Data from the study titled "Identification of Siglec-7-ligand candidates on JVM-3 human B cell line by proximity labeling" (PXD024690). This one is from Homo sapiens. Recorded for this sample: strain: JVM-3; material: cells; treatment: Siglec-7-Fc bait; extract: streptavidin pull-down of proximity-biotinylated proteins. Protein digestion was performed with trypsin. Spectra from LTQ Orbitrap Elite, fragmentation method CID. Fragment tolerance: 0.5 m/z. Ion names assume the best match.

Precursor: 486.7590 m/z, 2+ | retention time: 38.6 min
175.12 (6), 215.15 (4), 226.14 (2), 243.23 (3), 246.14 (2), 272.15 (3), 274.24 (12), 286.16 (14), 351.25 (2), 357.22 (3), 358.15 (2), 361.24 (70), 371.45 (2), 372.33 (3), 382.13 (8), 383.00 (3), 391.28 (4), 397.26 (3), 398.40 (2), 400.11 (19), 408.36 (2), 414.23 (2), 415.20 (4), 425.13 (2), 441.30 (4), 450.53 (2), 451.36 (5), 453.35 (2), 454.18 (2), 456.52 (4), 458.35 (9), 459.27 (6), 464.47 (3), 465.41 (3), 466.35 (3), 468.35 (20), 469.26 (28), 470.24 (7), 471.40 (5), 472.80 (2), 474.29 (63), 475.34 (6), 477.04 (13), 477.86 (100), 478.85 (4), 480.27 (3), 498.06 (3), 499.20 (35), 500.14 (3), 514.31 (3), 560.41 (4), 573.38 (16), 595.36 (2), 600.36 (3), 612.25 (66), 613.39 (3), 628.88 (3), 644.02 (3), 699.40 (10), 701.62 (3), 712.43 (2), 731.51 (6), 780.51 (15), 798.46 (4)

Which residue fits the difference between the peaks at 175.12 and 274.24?
Observed difference: 99.12. Matching residue: valine (V). Residue mass: 99.07.

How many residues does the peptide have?
8 residues long.

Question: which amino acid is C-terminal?
The residue is arginine (R).

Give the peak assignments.
175.12 y1 | 272.15 b2 | 274.24 y2 | 361.24 y3 | 382.13 b3-18 | 400.11 b3 | 474.29 y4 | 475.34 y4 13C | 477.86 p-18^2 | 499.20 b4 | 500.14 b4 13C | 573.38 y5 | 595.36 b5-17 | 612.25 b5 | 613.39 b5 13C | 699.40 b6 | 780.51 b7-18

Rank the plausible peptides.
- [+27.9949]-ENQVLSVR, 0.90

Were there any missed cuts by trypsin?
Count: 0.

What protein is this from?
Bone marrow stromal antigen 2 (BST2, Q10589), residues 140 to 147.

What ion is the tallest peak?
The signal at m/z 477.86 is annotated p-18^2: the whole peptide after loss of water.

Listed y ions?
y1, y2, y3, y4 and y5.